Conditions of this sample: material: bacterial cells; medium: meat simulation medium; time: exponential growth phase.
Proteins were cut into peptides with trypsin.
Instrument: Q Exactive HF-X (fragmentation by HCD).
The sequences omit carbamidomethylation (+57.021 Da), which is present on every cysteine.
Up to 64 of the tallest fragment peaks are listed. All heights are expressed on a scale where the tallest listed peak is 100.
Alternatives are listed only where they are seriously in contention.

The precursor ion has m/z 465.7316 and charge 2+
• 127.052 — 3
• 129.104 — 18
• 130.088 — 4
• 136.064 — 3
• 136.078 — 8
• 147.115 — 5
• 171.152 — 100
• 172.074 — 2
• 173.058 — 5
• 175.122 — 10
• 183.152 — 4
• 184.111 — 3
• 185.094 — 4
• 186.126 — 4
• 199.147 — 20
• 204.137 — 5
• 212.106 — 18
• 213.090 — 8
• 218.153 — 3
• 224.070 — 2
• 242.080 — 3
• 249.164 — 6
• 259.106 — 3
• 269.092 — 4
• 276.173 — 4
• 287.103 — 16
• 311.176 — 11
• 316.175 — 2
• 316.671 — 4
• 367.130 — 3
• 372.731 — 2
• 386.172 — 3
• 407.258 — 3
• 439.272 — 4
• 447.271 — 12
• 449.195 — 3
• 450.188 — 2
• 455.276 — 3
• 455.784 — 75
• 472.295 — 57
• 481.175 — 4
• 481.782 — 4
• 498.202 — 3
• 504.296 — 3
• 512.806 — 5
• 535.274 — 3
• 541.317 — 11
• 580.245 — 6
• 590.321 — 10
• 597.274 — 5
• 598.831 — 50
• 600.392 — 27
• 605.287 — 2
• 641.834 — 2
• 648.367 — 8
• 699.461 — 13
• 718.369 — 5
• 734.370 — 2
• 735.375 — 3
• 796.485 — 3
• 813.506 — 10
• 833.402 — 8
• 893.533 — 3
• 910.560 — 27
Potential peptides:
1. PDIEEEAK, probability 0.75
Peak labels:
129.10 → y1-H2O
213.09 → b2
833.40 → y7
147.12 → y1
718.37 → y6
130.09 → y1-NH3
185.09 → a2
218.15 → y2
605.29 → y5